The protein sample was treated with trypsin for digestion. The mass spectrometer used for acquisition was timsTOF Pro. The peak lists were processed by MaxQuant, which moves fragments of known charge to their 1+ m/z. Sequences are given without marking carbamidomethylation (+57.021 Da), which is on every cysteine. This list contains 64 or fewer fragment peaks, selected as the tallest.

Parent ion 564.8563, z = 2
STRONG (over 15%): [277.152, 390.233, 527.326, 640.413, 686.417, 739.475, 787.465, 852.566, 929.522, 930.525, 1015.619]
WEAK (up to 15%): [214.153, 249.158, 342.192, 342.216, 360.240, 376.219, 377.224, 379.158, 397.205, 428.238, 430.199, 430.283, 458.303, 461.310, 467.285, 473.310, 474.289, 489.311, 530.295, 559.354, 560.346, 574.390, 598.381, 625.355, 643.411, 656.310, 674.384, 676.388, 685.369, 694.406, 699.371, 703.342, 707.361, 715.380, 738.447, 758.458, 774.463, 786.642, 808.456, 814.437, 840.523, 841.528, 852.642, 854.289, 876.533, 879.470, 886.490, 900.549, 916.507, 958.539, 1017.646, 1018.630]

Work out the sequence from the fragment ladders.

For the precursor at m/z 564.8563 in charge state 2+, the neutral mass is 1127.698 Da.

y series, reading in from the C-terminus, initial value water plus a proton (19.018):
y 430.283: +411.265 = a stretch of undetermined residues
y 527.326: +97.043 = P
y 640.413: +113.087 = L/I
y 739.475: +99.062 = V
y 852.566: +113.091 = L/I
y 1015.619: +163.053 = Y
From the last y ion up to MH+: 113.09 = L/I

In the b series, reading runs from the N-terminus and begins at a proton (1.007):
b2 277.152: +276.145 = a gap that may be L/I + Y (this step gives no order)
b3 390.233: +113.081 = L/I
b4 489.311: +99.078 = V
b 841.528: +352.217 = a stretch of undetermined residues
From: last b ion; to: whole peptide (MH+ - H2O); difference: 269.17 = a gap that may be L/I + R (this step gives no order)

b 841.528 plus y 430.283 differs from the neutral mass plus two protons by 142.10 = a stretch of undetermined residues

Reading, N- to C-terminus: LYLVLP[gap 142.10][gap 269.17] (unresolved stretches are given as masses). L is written for L/I.

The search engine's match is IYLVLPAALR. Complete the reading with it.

142.10: AA, 142.074 by calculation
269.17: LR, 269.185 by calculation
The whole peptide comes to 1127.707 Da, against 1127.698 measured.

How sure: almost certain
Peaks accounted for:
- y4, 430.283
- y5, 527.326
- y6, 640.413
- y7, 739.475
- y8, 852.566
- y9, 1015.619
- b2, 277.152
- b3, 390.233
- b4, 489.311
- b8, 841.528
- y3-NH3, 342.216
- a2, 249.158
- a4, 461.310
- int(YLV), 376.219